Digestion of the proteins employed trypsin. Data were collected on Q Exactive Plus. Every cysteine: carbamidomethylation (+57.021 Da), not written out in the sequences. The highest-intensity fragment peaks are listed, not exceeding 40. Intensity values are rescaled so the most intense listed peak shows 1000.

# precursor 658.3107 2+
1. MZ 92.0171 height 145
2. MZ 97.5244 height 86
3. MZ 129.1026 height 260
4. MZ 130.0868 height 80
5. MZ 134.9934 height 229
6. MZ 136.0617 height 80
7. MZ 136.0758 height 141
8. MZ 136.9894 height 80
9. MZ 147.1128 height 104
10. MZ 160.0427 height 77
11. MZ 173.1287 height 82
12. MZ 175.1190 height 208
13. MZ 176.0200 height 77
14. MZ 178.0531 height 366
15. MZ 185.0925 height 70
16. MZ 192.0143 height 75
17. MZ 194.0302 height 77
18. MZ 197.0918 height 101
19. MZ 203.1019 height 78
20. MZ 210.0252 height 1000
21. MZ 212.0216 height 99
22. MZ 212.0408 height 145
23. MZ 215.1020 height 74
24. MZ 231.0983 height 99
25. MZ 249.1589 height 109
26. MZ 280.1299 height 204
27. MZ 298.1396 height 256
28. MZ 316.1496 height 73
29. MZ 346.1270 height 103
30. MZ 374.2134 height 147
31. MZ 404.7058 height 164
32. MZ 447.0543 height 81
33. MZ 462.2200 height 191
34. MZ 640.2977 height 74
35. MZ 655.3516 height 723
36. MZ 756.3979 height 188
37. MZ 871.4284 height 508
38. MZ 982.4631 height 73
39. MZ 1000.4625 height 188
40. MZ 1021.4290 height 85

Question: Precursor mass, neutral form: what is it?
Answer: M = (m/z − 1.00728) × 2 = 1314.607 Da.

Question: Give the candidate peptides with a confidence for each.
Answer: [Acetyl]-ATTEDTPASAGPR
Estimated confidence: 0.99

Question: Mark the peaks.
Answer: 175.1190 y1, 197.0918 b2-H2O, 215.1020 b2, 298.1396 b3-H2O, 316.1496 b3, 655.3516 y7, 756.3979 y8, 871.4284 y9, 982.4631 y10-H2O, 1000.4625 y10

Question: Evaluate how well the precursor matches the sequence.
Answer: The deviation from the calculated m/z of 658.3099 is +1.3 ppm.